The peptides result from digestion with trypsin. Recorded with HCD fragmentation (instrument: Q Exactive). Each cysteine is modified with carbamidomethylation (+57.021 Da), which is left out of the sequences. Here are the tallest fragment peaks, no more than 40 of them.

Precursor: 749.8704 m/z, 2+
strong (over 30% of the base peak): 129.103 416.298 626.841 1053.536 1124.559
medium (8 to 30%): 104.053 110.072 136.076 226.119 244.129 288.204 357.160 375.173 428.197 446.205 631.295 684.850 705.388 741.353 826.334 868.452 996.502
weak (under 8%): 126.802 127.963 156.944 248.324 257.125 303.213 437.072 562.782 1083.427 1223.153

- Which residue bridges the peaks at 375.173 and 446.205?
  Observed 71.032, residue mass 71.037, matched to alanine (A).

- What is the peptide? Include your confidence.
  MDKAGQYSSDLRK
How sure: near certain
Runners-up: n/a

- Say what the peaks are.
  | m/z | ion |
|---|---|
| 303.213 | y2 |
| 416.298 | y3 |
| 705.388 | y6 |
| 868.452 | y7 |
| 996.502 | y8 |
| 1053.536 | y9 |
| 1124.559 | y10 |
| 562.782 | y10 2+ |
| 626.841 | y11 2+ |
| 375.173 | b3 |
| 446.205 | b4 |
| 631.295 | b6 |
| 1083.427 | b10 |
| 129.103 | y1-H2O |
| 357.160 | b3-H2O |
| 428.197 | b4-H2O |
| 741.353 | parent-NH3 2+ |
| 244.129 | internal DK |
| 257.125 | internal AGQ |
| 104.053 | imm. M |
| 136.076 | imm. Y |

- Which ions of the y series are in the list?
  y2, y3, y6, y7, y8, y9, y10 and y11.

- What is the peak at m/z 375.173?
  For m/z 375.173, the assignment is b3: the first 3 residues (MDK), charge 1+.

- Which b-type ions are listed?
  b3, b4, b6 and b10.

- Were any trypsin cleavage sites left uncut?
  2 left uncut: after K3 and R12.